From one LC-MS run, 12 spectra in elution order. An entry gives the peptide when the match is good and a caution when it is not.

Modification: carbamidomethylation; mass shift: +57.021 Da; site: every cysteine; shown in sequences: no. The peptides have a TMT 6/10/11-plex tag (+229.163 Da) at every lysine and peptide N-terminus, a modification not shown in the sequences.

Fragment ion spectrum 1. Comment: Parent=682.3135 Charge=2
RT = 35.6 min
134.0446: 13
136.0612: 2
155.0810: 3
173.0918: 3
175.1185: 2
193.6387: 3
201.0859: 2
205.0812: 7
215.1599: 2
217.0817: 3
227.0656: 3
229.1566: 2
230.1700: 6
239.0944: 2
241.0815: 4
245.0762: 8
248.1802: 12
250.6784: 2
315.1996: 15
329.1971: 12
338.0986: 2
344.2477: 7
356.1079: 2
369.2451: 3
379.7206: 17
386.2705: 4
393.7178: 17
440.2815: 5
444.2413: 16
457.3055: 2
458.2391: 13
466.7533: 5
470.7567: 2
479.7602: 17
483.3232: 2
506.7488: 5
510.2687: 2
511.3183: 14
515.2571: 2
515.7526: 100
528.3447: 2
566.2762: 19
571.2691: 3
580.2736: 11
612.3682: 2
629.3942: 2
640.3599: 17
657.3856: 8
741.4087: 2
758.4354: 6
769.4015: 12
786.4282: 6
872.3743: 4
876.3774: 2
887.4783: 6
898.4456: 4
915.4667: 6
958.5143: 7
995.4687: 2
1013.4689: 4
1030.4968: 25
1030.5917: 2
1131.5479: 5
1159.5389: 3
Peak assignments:
  134.0446 y(1) +D
  205.0812 y(2) +A
  386.2705 b(1) +R
  457.3055 b(2) +A
  528.3447 b(3) +A
  657.3856 b(4) +E
  786.4282 b(5) +E
  393.7178 b(5)^2
  915.4667 b(6) +E
  458.2391 b(6)^2
  1030.4968 b(7) +D
  515.7526 b(7)^2
  1159.5389 b(8) +E
  580.2736 b(8)^2
  440.2815 b(2)-NH3
  511.3183 b(3)-NH3
  640.3599 b(4)-NH3
  769.4015 b(5)-NH3
  898.4456 b(6)-NH3
  1013.4689 b(7)-NH3
  506.7488 b(7)-H2O^2
  571.2691 b(8)-H2O^2
  629.3942 a(4)
  758.4354 a(5)
  887.4783 a(6)
  1131.5479 a(8)
  173.0918 internal-AE-CO
  201.0859 internal-AE
  217.0817 internal-ED-CO
  227.0656 internal-ED-H2O
  245.0762 internal-ED
  230.1700 tag ion
Likeliest peptide: RAAEEEDEAD
How sure: 0.99
Other possibilities: nothing close
Calculated monoisotopic mass: 1362.6102 Da
Backbone bonds with an ion: 9 of 9
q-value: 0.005
Species: Homo sapiens
Specificity: one end was not made by the enzyme
Residues the ladder does not order: none

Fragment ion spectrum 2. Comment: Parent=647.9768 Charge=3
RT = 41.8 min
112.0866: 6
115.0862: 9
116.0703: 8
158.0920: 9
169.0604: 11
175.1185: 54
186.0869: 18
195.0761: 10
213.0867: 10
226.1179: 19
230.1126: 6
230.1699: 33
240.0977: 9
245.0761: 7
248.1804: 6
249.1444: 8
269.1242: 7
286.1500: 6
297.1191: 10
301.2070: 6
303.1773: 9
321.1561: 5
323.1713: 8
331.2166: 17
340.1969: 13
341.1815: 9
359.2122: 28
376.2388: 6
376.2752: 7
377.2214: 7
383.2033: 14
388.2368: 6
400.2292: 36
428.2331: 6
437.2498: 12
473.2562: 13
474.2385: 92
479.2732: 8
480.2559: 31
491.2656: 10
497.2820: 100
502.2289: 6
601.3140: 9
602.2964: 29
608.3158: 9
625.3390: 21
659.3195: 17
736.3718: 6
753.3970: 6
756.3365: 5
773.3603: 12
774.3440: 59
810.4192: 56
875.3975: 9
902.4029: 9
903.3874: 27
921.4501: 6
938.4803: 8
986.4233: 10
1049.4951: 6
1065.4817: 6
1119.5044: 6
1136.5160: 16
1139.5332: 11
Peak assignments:
  175.1185 y(1) +R
  303.1773 y(2) +Q
  400.2292 y(3) +P
  497.2820 y(4) +P
  249.1444 y(4)^2
  625.3390 y(5) +Q
  753.3970 y(6) +Q
  810.4192 y(7) +G
  938.4803 y(8) +Q
  359.2122 b(1) +E
  474.2385 b(2) +N(deam)
  602.2964 b(3) +Q
  659.3195 b(4) +G
  774.3440 b(5) +D
  903.3874 b(6) +E
  158.0920 y(1)-NH3
  286.1500 y(2)-NH3
  383.2033 y(3)-NH3
  479.2732 y(4)-H2O
  480.2559 y(4)-NH3
  608.3158 y(5)-NH3
  736.3718 y(6)-NH3
  921.4501 y(8)-NH3
  756.3365 b(5)-H2O
  986.4233 b(7)-H2O
  331.2166 a(1)
  875.3975 a(6)
  186.0869 internal-QG
  226.1179 internal-QP
  230.1126 internal-TQ
  245.0761 internal-DE
  323.1713 internal-QPP
  112.0866 R-NH3 immonium
  230.1699 tag ion
Likeliest peptide: EN(deam)QGDETQGQQPPQR
How sure: 0.90
Other possibilities: ENQ(deam)GDETQGQQPPQR [0.05]
These differ only in where the modification sits.
Calculated monoisotopic mass: 1940.9027 Da
Backbone bonds with an ion: 14 of 14
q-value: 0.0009
Species: Homo sapiens
Residues the ladder does not order: none

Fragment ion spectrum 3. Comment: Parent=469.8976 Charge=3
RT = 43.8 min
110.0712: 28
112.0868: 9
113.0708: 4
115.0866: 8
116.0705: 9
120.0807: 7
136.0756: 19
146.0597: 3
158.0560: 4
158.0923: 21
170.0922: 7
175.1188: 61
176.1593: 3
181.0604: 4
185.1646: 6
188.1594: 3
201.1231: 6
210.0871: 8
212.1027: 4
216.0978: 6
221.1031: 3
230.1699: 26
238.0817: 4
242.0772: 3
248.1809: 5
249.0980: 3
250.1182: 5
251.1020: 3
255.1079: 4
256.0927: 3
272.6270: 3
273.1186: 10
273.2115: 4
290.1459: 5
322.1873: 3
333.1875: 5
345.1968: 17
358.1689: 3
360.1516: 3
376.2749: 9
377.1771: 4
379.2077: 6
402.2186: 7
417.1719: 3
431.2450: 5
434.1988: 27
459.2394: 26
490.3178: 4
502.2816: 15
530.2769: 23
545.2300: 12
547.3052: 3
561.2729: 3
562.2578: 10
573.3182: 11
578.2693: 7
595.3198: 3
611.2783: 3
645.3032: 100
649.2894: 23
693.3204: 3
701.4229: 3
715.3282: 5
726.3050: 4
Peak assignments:
  175.1188 y(1) +R
  290.1459 y(2) +D
  377.1771 y(3) +S
  434.1988 y(4) +G
  562.2578 y(5) +Q
  649.2894 y(6) +S
  345.1968 b(1) +D
  402.2186 b(2) +G
  459.2394 b(3) +G
  530.2769 b(4) +A
  645.3032 b(5) +D
  158.0923 y(1)-NH3
  273.1186 y(2)-NH3
  360.1516 y(3)-NH3
  417.1719 y(4)-NH3
  545.2300 y(5)-NH3
  272.6270 y(5)-H2O^2
  431.2450 a(3)
  502.2816 a(4)
  201.1231 internal-IS
  216.0978 internal-SQ
  112.0868 R-NH3 immonium
  230.1699 tag ion
Likeliest peptide: DGGADISQGSDR with an M+1 precursor
How sure: 0.99
Other possibilities: nothing close
Calculated monoisotopic mass: 1405.6636 Da
Backbone bonds with an ion: 11 of 11
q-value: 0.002
Species: Homo sapiens
Residues the ladder does not order: none

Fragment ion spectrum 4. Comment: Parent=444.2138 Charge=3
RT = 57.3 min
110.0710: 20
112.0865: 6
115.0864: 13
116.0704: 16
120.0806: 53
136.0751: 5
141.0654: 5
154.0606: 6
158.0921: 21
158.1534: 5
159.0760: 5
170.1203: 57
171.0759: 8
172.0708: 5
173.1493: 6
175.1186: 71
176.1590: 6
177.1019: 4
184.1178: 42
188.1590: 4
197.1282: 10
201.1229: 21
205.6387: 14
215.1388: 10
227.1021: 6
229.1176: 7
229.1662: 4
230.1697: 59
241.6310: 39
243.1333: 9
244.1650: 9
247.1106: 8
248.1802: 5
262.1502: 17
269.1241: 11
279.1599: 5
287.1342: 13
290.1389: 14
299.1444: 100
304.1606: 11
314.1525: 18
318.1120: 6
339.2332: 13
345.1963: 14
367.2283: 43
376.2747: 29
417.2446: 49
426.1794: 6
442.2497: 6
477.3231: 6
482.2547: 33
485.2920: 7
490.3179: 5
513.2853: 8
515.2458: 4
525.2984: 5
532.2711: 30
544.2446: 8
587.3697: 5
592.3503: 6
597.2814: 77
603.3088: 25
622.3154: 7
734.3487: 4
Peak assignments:
  175.1186 y(1) +R
  304.1606 y(2) +E
  417.2446 y(3) +L
  532.2711 y(4) +D
  603.3088 y(5) +A
  734.3487 y(6) +M
  367.2283 b(1) +H
  184.1178 b(1)^2
  482.2547 b(2) +N(deam)
  241.6310 b(2)^2
  597.2814 b(3) +D
  299.1444 b(3)^2
  158.0921 y(1)-NH3
  287.1342 y(2)-NH3
  515.2458 y(4)-NH3
  290.1389 b(3)-H2O^2
  339.2332 a(1)
  201.1229 internal-DL-CO
  215.1388 internal-LE-CO
  229.1176 internal-DL
  243.1333 internal-LE
  318.1120 internal-DMA
  110.0710 H immonium
  112.0865 R-NH3 immonium
  230.1697 tag ion
Likeliest peptide: HN(deam)DMADLER
How sure: 0.99
Other possibilities: nothing close
Calculated monoisotopic mass: 1329.6186 Da
Backbone bonds with an ion: 8 of 8
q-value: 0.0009
Species: Homo sapiens
Residues the ladder does not order: none

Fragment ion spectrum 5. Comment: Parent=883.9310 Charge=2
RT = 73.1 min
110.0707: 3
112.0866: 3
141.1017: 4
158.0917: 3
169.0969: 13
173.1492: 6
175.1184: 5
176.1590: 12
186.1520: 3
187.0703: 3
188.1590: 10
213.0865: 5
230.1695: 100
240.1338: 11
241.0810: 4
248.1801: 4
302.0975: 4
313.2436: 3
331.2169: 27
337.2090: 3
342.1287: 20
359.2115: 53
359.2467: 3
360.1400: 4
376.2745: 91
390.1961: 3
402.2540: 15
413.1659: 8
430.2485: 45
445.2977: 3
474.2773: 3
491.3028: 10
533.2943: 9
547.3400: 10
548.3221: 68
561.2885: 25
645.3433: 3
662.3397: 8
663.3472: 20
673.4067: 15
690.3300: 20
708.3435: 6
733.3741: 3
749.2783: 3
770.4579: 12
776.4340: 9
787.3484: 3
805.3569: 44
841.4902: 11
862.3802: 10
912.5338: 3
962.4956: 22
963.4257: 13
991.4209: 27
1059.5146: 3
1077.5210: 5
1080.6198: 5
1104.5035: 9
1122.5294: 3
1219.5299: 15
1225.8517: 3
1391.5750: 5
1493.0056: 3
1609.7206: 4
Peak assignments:
  376.2745 y(1) +K
  491.3028 y(2) +N(deam)
  548.3221 y(3) +G
  663.3472 y(4) +D
  776.4340 y(5) +I
  962.4956 y(7) +GE
  1077.5210 y(8) +D
  359.2115 b(1) +E
  430.2485 b(2) +A
  561.2885 b(3) +M
  690.3300 b(4) +E
  805.3569 b(5) +D
  862.3802 b(6) +G
  991.4209 b(7) +E
  1104.5035 b(8) +I
  1219.5299 b(9) +D
  1391.5750 b(11) +GN(deam)
  359.2467 y(1)-NH3
  474.2773 y(2)-NH3
  645.3433 y(4)-H2O
  1059.5146 y(8)-H2O
  787.3484 b(5)-H2O
  331.2169 a(1)
  402.2540 a(2)
  533.2943 a(3)
  662.3397 a(4)
  963.4257 a(7)
  187.0703 internal-GE
  302.0975 internal-EDG
  230.1695 tag ion
Likeliest peptide: EAMEDGEIDGN(deam)K
How sure: 0.99
Other possibilities: nothing close
Calculated monoisotopic mass: 1765.8446 Da
Backbone bonds with an ion: 11 of 11
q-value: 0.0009
Species: Homo sapiens
Residues the ladder does not order: none

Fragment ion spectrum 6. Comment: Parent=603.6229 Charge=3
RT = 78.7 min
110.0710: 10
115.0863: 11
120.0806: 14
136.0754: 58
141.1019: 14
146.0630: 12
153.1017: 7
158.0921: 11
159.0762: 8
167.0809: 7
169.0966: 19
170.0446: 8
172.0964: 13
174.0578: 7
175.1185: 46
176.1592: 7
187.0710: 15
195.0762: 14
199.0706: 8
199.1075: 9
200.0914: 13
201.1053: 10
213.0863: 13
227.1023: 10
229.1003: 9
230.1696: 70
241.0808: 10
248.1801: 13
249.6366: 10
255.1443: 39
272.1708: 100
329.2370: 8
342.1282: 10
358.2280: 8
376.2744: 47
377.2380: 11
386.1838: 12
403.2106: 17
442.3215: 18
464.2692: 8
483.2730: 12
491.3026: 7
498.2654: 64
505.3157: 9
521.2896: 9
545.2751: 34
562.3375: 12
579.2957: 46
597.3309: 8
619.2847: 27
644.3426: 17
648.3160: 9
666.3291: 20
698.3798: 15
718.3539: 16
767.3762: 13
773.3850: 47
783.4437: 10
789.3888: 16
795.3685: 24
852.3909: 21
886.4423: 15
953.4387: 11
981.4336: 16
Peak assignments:
  175.1185 y(1) +R
  272.1708 y(2) +P
  498.2654 y(4) +PE
  249.6366 y(4)^2
  597.3309 y(5) +V
  698.3798 y(6) +T
  377.2380 b(1) +F
  464.2692 b(2) +S
  579.2957 b(3) +D
  666.3291 b(4) +S
  795.3685 b(5) +E
  852.3909 b(6) +G
  981.4336 b(7) +E
  158.0921 y(1)-NH3
  255.1443 y(2)-NH3
  648.3160 b(4)-H2O
  767.3762 a(5)
  953.4387 a(7)
  120.0806 F immonium
  230.1696 tag ion
Likeliest peptide: FSDSEGEETVPEPR with an M+1 precursor
How sure: 0.99
Other possibilities: nothing close
Calculated monoisotopic mass: 1806.8475 Da
Backbone bonds with an ion: 12 of 13
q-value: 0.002
Species: Homo sapiens
Residues the ladder does not order: P11-E12

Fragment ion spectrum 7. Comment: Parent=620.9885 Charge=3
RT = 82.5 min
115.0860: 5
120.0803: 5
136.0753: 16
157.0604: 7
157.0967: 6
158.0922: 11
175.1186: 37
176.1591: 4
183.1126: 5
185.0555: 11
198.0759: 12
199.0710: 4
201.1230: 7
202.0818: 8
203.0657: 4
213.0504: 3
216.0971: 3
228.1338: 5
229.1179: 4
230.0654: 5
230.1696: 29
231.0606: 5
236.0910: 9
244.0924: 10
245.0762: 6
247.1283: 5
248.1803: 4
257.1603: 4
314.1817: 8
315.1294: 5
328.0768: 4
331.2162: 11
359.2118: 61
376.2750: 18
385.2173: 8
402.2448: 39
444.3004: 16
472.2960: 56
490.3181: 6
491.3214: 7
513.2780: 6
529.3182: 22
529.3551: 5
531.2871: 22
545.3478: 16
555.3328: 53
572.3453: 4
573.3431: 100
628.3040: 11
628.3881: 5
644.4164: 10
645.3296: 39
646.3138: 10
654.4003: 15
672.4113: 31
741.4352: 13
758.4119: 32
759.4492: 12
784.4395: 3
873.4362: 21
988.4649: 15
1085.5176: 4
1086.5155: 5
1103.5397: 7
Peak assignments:
  175.1186 y(1) +R
  402.2448 y(4) +AGV
  531.2871 y(5) +E
  645.3296 y(6) +N
  758.4119 y(7) +I
  873.4362 y(8) +D
  988.4649 y(9) +N(deam)
  359.2118 b(1) +E
  472.2960 b(2) +L
  573.3431 b(3) +T
  672.4113 b(4) +V
  759.4492 b(5) +S
  1103.5397 b(8) +NN(deam)D
  158.0922 y(1)-NH3
  257.1603 y(2)-NH3
  314.1817 y(3)-NH3
  385.2173 y(4)-NH3
  513.2780 y(5)-H2O
  628.3040 y(6)-NH3
  555.3328 b(3)-H2O
  654.4003 b(4)-H2O
  741.4352 b(5)-H2O
  1086.5155 b(8)-NH3
  331.2162 a(1)
  444.3004 a(2)
  545.3478 a(3)
  644.4164 a(4)
  157.0967 internal-GV
  183.1126 internal-TV-H2O
  201.1230 internal-TV
  202.0818 internal-SN
  203.0657 internal-N(deam)D-CO
  216.0971 internal-NE-CO
  228.1338 internal-IN
  229.1179 internal-DI
  231.0606 internal-N(deam)D
  244.0924 internal-NE
  315.1294 internal-NEA
  230.1696 tag ion
Likeliest peptide: ELTVSNN(deam)DINEAGVR
How sure: 0.95
Other possibilities: nothing close
Calculated monoisotopic mass: 1859.9428 Da
Backbone bonds with an ion: 12 of 14
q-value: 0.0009
Species: Homo sapiens
Residues the ladder does not order: A12-V14

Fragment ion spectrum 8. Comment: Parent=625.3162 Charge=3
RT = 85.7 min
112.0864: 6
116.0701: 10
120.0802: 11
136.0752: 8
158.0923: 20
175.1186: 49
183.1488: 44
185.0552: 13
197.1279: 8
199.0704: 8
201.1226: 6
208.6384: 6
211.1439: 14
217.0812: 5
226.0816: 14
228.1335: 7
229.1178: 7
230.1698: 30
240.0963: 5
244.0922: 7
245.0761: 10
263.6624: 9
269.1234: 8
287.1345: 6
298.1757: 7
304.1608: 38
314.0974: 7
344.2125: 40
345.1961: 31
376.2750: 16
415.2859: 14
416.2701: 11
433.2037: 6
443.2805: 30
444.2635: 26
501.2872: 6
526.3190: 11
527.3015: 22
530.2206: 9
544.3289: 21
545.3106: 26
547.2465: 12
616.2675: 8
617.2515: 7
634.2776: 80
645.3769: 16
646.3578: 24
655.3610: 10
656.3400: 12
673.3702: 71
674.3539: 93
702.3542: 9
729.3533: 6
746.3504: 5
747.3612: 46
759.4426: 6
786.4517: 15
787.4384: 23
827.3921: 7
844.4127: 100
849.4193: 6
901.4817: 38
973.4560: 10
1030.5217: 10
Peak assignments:
  175.1186 y(1) +R
  304.1608 y(2) +E
  433.2037 y(3) +E
  547.2465 y(4) +N
  634.2776 y(5) +S
  747.3612 y(6) +L
  844.4127 y(7) +P
  973.4560 y(8) +E
  344.2125 b(1) +N
  443.2805 b(2) +V
  544.3289 b(3) +T
  673.3702 b(4) +E
  786.4517 b(5) +L
  901.4817 b(6) +N(deam)
  1030.5217 b(7) +E
  158.0923 y(1)-NH3
  287.1345 y(2)-NH3
  530.2206 y(4)-NH3
  616.2675 y(5)-H2O
  617.2515 y(5)-NH3
  729.3533 y(6)-H2O
  827.3921 y(7)-NH3
  526.3190 b(3)-H2O
  527.3015 b(3)-NH3
  655.3610 b(4)-H2O
  656.3400 b(4)-NH3
  415.2859 a(2)
  645.3769 a(4)
  183.1488 internal-PL-CO
  201.1226 internal-VT
  211.1439 internal-PL
  217.0812 internal-N(deam)E-CO
  226.0816 internal-NE-H2O
  229.1178 internal-LN(deam)
  244.0922 internal-NE
  245.0761 internal-N(deam)E
  298.1757 internal-PLS
  112.0864 R-NH3 immonium
  230.1698 tag ion
Likeliest peptide: NVTELN(deam)EPLSNEER
How sure: 0.90
Other possibilities: N(deam)VTELNEPLSNEER [0.05]
These differ only in where the modification sits.
Calculated monoisotopic mass: 1872.9268 Da
Backbone bonds with an ion: 13 of 13
Species: Homo sapiens
Residues the ladder does not order: none

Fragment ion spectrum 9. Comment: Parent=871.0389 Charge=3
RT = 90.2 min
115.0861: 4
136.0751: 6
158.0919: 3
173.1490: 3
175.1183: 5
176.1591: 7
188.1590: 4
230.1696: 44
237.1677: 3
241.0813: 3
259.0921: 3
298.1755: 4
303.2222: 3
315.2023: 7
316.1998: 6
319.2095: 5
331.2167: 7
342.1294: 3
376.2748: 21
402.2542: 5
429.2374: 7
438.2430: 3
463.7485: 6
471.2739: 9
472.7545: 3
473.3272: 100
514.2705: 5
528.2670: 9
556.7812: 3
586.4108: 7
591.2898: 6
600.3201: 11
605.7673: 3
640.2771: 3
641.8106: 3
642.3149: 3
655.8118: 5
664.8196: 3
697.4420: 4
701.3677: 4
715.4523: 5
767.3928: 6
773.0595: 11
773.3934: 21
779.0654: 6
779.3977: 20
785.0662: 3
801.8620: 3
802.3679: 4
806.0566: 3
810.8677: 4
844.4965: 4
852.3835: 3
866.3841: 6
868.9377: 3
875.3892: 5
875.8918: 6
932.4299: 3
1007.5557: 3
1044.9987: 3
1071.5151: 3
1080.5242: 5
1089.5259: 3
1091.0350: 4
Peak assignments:
  376.2748 y(1) +K
  473.3272 y(2) +P
  237.1677 y(2)^2
  586.4108 y(3) +I
  715.4523 y(4) +E
  844.4965 y(5) +E
  1007.5557 y(6) +Y
  331.2167 b(1) +T
  402.2542 b(2) +A
  697.4420 y(4)-H2O
  471.2739 b(3)-H3PO4
  600.3201 b(4)-H3PO4
  701.3677 b(5)-H3PO4
  429.2374 b(6)-H3PO4^2
  605.7673 b(9)-H3PO4^2
  303.2222 a(1)
  241.0813 internal-EE-H2O
  259.0921 internal-EE
  136.0751 Y immonium
  230.1696 tag ion
Likeliest peptide: TAS(ph)ETRS(ph)EGS(ph)EYEEIPK
How sure: 0.75
Other possibilities: TASET(ph)RS(ph)EGS(ph)EYEEIPK [0.10]; TAS(ph)ETRS(ph)EGSEY(ph)EEIPK [0.05]
These differ only in where the modification sits.
Species: Homo sapiens

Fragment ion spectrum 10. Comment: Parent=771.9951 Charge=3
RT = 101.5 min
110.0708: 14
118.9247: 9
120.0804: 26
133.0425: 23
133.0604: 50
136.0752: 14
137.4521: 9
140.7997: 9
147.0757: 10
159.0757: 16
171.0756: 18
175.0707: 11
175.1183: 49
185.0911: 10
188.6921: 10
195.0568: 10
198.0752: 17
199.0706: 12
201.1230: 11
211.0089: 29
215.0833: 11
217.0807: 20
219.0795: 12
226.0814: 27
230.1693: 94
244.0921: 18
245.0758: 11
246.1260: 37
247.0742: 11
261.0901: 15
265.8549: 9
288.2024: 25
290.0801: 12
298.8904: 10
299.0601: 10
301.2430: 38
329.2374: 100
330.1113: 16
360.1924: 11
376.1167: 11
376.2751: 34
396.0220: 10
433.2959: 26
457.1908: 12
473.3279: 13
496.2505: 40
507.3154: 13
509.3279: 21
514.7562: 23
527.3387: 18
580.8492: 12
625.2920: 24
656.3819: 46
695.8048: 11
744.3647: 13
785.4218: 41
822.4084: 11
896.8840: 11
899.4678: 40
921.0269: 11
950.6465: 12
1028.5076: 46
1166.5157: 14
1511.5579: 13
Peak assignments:
  133.0604 y(1) +N
  329.2374 b(1) +V
  527.3387 b(3) +PT
  656.3819 b(4) +E
  785.4218 b(5) +E
  899.4678 b(6) +N
  1028.5076 b(7) +E
  509.3279 b(3)-H2O
  301.2430 a(1)
  376.1167 internal-DME
  457.1908 internal-PTEE
  133.0425 C(cam) immonium
  230.1693 tag ion
Likeliest peptide: VPTEENEMSSEADMECLN
How sure: 0.90
Other possibilities: nothing close
Calculated monoisotopic mass: 2312.9650 Da
Backbone bonds with an ion: 7 of 17
Species: Homo sapiens
Specificity: one end was not made by the enzyme
Residues the ladder does not order: P2-T3, M8-L17

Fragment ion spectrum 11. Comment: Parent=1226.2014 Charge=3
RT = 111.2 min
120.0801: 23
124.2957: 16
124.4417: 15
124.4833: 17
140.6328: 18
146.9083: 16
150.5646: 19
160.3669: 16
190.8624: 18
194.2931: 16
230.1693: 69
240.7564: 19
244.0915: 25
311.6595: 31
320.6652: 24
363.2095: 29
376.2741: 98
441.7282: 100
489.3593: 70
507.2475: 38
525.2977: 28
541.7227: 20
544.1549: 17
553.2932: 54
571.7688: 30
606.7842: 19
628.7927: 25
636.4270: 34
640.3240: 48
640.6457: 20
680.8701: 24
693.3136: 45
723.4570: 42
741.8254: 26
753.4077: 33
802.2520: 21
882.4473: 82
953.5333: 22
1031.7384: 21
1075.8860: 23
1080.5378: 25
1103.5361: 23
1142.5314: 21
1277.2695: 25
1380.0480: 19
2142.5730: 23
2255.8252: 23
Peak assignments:
  376.2741 y(1) +K
  489.3593 y(2) +L
  636.4270 y(3) +F
  553.2932 b(3) +EGH
  640.3240 b(4) +S
  320.6652 b(4)^2
  753.4077 b(5) +L
  882.4473 b(6) +E
  441.7282 b(6)^2
  507.2475 b(7)^2 +M
  1142.5314 b(8) +E
  571.7688 b(8)^2
  628.7927 b(9)^2 +N
  693.3136 b(10)^2 +E
  311.6595 b(4)-H2O^2
  741.8254 b(11)-NH3^2
  525.2977 a(3)
  244.0915 internal-EN
  120.0801 F immonium
  230.1693 tag ion
Likeliest peptide: EGHSLEMENENLVEN(deam)GADSDEDDNS(ph)FLK
How sure: 0.40
Other possibilities: EGHSLEMENENLVENGADS(ph)DEDDNSFLK with an M+1 precursor [0.40]

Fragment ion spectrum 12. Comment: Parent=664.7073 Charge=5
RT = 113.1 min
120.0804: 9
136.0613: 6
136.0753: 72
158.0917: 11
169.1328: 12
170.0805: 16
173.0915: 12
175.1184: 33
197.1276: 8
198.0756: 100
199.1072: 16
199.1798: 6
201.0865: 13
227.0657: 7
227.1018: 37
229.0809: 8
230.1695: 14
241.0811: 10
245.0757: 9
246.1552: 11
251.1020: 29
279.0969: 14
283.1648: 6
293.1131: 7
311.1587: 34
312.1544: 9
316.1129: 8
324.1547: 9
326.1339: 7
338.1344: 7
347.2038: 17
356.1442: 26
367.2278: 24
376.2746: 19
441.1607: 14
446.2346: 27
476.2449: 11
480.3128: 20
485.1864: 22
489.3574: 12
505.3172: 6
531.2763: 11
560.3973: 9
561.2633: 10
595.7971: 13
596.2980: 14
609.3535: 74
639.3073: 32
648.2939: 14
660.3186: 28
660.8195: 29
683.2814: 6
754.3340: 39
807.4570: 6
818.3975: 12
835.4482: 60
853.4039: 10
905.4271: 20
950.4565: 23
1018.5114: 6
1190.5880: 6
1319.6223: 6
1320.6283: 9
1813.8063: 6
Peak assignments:
  175.1184 y(1) +R
  347.2038 y(3) +AT
  476.2449 y(4) +E
  639.3073 y(5) +Y
  754.3340 y(6) +D
  853.4039 y(7) +V
  950.4565 y(8) +P
  367.2278 b(1) +H
  480.3128 b(2) +L
  609.3535 b(3) +E
  835.4482 b(5) +PE
  531.2763 b(7)^2 +PE
  1190.5880 b(8) +E
  595.7971 b(8)^2
  1319.6223 b(9) +E
  660.3186 b(9)^2
  158.0917 y(1)-NH3
  807.4570 a(5)
  169.1328 internal-PV-CO
  173.0915 internal-AT
  197.1276 internal-PV
  199.1072 internal-EP-CO
  201.0865 internal-AE
  227.0657 internal-ED-H2O
  227.1018 internal-EP
  245.0757 internal-ED
  251.1020 internal-DY-CO
  279.0969 internal-DY
  293.1131 internal-YE
  312.1544 internal-DPV
  316.1129 internal-AED
  324.1547 internal-PEP
  338.1344 internal-EPE-H2O
  356.1442 internal-EPE
  485.1864 internal-EPEE
  136.0753 Y immonium
  230.1695 tag ion
  596.2980 b(8)^2 M+1
  660.8195 b(9)^2 M+1
  1320.6283 b(9) M+1
Likeliest peptide: HLEPEPEEEIIAEDYDDDPVDYEATR with an M+1 precursor
How sure: 0.99
Other possibilities: nothing close
Calculated monoisotopic mass: 3317.4938 Da
Backbone bonds with an ion: 14 of 25
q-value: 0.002
Species: Homo sapiens
Residues the ladder does not order: P4-E5, P6-E7, I10-D18, A24-T25

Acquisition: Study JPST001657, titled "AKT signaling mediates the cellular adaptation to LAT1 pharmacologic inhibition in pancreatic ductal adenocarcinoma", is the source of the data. Sample organism: Homo sapiens. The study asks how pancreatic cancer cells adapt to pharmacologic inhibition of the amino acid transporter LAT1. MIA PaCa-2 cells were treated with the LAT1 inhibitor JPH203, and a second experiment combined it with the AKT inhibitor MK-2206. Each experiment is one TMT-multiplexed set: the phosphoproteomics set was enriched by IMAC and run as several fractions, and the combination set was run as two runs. Cell lysates digested, labelled with tandem mass tags, phosphopeptides enriched by immobilized metal affinity chromatography (stepwise elution fractions); LC-MS/MS on a Q Exactive with MS2-based TMT quantitation. Recorded for this sample: strain: MIA PaCa-2; material: cells. The enzyme used for digestion was trypsin. MS/MS acquired on Q Exactive.